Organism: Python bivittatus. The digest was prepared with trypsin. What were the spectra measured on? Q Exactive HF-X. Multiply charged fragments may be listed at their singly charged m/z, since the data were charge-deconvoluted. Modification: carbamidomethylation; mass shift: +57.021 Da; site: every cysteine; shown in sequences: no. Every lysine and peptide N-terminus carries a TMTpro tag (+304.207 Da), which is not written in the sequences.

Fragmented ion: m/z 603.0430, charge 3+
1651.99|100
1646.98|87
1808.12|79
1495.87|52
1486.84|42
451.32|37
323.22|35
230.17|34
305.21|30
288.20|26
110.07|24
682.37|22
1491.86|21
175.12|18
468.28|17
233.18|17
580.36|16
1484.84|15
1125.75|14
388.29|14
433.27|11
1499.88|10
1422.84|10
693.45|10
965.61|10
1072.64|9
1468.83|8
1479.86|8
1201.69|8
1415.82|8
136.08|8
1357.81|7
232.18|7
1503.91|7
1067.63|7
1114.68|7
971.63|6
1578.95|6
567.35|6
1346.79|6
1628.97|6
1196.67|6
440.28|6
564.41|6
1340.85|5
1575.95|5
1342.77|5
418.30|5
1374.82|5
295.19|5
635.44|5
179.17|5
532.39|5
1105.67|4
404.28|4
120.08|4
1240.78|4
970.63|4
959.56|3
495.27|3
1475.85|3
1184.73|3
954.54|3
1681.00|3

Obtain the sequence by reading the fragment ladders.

Neutral precursor mass: 1806.107 Da, from m/z 603.0430 at charge 3+.

With water plus a proton (19.018) as the starting point, the y ladder from the C-terminus reads:
y1 451.32: +432.30 = K(+304.21)
y2 580.36: +129.04 = E
y3 693.45: +113.09 = L/I
y4 1125.75: +432.30 = K(+304.21)
y5 1240.78: +115.03 = D
Delta mass, final y ion to intact peptide (MH+): 566.33 = a gap (could be V + Y, after taking off the terminal +304.21, in either order)

We read the b series from the N-terminus, starting from a proton (1.007):
b1 468.28: +467.27 = Y with the terminal +304.21
b2 567.35: +99.07 = V
b3 682.37: +115.02 = D
b4 1114.68: +432.31 = K(+304.21)
Mass difference, last b ion to MH+ minus H2O: 674.42 = unidentified residues

Peptide match YVDKIEK; calc. mass 1806.107 Da. The masses do not tell L from I, so that choice is not read from the ladders.

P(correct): 0.99
Peak annotations: 451.32 (y1) | 580.36 (y2) | 693.45 (y3) | 1125.75 (y4) | 1240.78 (y5) | 468.28 (b1) | 567.35 (b2) | 682.37 (b3) | 1114.68 (b4) | 440.28 (a1) | 136.08 (imm. Y) | 305.21 (tag ion)